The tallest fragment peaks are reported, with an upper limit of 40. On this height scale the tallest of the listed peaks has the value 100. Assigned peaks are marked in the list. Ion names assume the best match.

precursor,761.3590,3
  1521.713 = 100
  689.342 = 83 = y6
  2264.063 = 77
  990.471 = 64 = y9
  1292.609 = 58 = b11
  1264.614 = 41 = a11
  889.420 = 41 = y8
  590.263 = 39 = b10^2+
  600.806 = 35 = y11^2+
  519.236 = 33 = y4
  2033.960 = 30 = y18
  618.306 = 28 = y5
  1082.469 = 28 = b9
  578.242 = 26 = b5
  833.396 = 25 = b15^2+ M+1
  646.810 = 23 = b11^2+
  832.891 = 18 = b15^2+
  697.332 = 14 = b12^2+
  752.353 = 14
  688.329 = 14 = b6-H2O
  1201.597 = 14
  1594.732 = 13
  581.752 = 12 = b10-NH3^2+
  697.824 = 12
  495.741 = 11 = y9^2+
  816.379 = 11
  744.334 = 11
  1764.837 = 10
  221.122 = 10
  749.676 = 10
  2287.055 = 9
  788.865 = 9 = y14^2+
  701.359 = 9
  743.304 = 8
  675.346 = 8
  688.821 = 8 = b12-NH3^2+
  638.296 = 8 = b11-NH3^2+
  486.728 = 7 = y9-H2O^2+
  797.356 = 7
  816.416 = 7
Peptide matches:
- TFDDVKFDNPLTEAAVEDQK: 99%
PTMs: none
Elemental formula: C100H152N24O37
Mass error: -8.7 ppm
Matched intensity: 67%
Bonds covered: 10 of 19
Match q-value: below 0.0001
Neutral mass: 2281.055 Da

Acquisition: Digestion: trypsin.